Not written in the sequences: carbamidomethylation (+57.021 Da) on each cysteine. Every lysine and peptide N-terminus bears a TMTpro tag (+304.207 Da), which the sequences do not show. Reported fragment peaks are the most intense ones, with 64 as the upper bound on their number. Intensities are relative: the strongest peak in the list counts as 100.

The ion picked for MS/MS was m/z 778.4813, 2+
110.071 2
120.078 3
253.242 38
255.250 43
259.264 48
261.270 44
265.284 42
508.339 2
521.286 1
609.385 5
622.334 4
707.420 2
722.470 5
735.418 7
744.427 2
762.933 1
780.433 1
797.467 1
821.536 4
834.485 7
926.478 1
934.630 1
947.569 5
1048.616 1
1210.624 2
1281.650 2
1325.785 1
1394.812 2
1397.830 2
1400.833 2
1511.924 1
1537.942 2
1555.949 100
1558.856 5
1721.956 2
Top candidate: SETIVITGK
Confidence in the match: fairly high
PTMs: only the fixed ones
Calculated mass: 1554.9478 Da
Bonds covered: 6 of 8
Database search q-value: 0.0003
Protein match: Vigilin (Hdlbp, G3H4V0)
Observed mass: 1554.948 Da
Termini: one end was not made by the enzyme
Peak identities:
parent	1555.949
b4	735.418
b5	834.485
y4	722.470
y3	609.385
b6	947.569
y5	821.536
b3	622.334
y2	508.339
a4	707.420
b2	521.286
b7	1048.616
y6	934.630

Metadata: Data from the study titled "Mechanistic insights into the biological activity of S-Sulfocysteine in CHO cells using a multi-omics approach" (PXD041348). Sample organism: Cricetulus griseus. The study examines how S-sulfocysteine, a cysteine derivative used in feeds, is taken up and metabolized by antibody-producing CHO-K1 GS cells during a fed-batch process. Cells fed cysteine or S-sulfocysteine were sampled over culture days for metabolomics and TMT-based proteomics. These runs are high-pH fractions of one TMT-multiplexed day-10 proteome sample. Experimental condition: run type: fraction series; strain: CHO-K1 GS; material: cells; extract: tryptic peptides, high pH reversed-phase fraction; fraction: fraction 3. The peptides come from proteins digested with trypsin. Instrument = timsTOF Pro.